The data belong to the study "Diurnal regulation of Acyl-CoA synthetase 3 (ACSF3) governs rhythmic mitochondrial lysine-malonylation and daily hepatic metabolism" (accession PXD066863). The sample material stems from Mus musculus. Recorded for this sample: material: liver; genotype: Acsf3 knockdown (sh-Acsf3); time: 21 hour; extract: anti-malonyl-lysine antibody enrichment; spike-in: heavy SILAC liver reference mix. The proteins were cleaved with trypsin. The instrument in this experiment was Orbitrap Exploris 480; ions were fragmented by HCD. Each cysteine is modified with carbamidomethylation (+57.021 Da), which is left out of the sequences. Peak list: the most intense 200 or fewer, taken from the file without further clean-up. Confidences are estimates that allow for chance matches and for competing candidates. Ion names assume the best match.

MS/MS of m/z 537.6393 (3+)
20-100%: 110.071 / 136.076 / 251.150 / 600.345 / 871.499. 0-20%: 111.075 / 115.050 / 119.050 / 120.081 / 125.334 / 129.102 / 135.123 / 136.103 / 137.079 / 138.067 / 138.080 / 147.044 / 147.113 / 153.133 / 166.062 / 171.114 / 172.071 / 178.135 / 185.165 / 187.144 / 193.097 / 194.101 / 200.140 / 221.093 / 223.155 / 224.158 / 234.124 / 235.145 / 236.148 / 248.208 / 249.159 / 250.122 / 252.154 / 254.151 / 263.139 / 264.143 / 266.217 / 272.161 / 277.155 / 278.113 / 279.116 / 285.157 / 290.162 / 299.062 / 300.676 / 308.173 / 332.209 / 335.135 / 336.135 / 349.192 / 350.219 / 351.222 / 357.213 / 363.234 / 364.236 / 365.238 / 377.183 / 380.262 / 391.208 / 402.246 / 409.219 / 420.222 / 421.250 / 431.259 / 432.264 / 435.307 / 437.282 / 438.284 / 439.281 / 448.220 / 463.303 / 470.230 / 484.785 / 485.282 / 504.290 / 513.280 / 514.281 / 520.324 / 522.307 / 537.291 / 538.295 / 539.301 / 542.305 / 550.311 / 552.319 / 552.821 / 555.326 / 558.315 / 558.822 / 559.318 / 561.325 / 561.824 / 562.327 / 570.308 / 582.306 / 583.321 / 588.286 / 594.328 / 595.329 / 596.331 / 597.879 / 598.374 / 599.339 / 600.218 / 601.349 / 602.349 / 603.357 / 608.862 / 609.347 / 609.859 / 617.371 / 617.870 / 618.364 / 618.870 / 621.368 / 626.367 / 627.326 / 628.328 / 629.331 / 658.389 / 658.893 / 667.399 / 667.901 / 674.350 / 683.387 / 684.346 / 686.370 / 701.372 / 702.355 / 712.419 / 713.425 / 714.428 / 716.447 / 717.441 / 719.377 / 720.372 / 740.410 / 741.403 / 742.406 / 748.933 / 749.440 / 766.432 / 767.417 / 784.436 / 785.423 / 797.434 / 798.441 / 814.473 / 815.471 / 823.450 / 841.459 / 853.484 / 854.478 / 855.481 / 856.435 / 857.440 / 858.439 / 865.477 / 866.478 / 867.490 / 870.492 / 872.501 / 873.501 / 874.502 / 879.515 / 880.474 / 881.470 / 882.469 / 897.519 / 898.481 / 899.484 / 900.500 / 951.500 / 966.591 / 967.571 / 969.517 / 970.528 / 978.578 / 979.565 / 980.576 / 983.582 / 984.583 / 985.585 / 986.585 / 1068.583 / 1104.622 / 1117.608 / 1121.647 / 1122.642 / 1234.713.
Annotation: {"153.13": "y1", "266.22": "y2", "380.26": "y3", "437.28": "y4", "600.35": "y5", "300.68": "y5²⁺", "713.43": "y6", "814.47": "y7", "871.50": "y8", "984.58": "y9", "1121.65": "y10", "561.33": "y10²⁺", "1234.71": "y11", "617.87": "y11²⁺", "667.40": "y12²⁺", "748.93": "y13²⁺", "115.05": "b2", "278.11": "b3", "377.18": "b4", "627.33": "b6", "740.41": "b7", "797.43": "b8", "898.48": "b9", "135.12": "y1-H2O", "248.21": "y2-H2O", "363.23": "y3-NH3", "583.32": "y5-NH3", "853.48": "y8-H2O", "854.48": "y8-NH3", "1104.62": "y10-NH3", "552.32": "y10-H2O²⁺", "608.86": "y11-H2O²⁺", "609.35": "y11-NH3²⁺", "658.39": "y12-H2O²⁺", "880.47": "b9-H2O", "250.12": "a3", "712.42": "a7", "171.11": "int(IG)", "172.07": "int(GN)", "193.10": "int(GY-CO)", "221.09": "int(GY)", "223.16": "int(LH-CO)", "235.15": "int(YV-CO)", "249.16": "int(IY-CO)", "251.15": "int(LH)", "254.15": "int(IGT-H2O)", "263.14": "int(YV)", "272.16": "int(IGT)", "277.16": "int(IY)", "285.16": "int(GNL)", "308.17": "int(HIG)", "335.14": "int(YGN)", "350.22": "int(VLH)", "364.24": "int(LHI)", "409.22": "int(HIGT)", "448.22": "int(IYGN)", "463.30": "int(VLHI)", "513.28": "int(YVLH)", "110.07": "H immonium", "136.08": "Y immonium", "111.08": "H immonium 13C", "137.08": "Y immonium 13C", "194.10": "int(GY-CO) 13C", "224.16": "int(LH-CO) 13C", "236.15": "int(YV-CO) 13C", "252.15": "int(LH) 13C", "264.14": "int(YV) 13C", "279.12": "b3 13C", "336.14": "int(YGN) 13C", "351.22": "int(VLH) 13C", "365.24": "int(LHI) 13C", "438.28": "y4 13C", "514.28": "int(YVLH) 13C", "552.82": "y10-H2O²⁺ 13C", "561.82": "y10²⁺ 13C", "562.33": "y10²⁺ 13C2", "601.35": "y5 13C", "602.35": "y5 13C2", "628.33": "b6 13C", "629.33": "b6 13C2", "658.89": "y12-H2O²⁺ 13C", "667.90": "y12²⁺ 13C", "714.43": "y6 13C", "749.44": "y13²⁺ 13C", "798.44": "b8 13C", "815.47": "y7 13C", "855.48": "y8-NH3 13C", "872.50": "y8 13C", "873.50": "y8 13C2", "874.50": "y8 13C3", "881.47": "b9-H2O 13C", "882.47": "b9-H2O 13C2", "899.48": "b9 13C", "985.59": "y9 13C", "986.59": "y9 13C2", "1122.64": "y10 13C"}
Putative IDs:
- GGYVLHIGTIYGNLK[+6.0201] - confident
Chemical formula: C69[13C]6H117N19O20
Calculated mass: 1609.8924 Da
Precursor mass error: +2.3 ppm
Matched intensity: 79%
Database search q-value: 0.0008
From protein: Alanine--tRNA ligase, cytoplasmic (Aars1, Q8BGQ7)
Residues: 570-584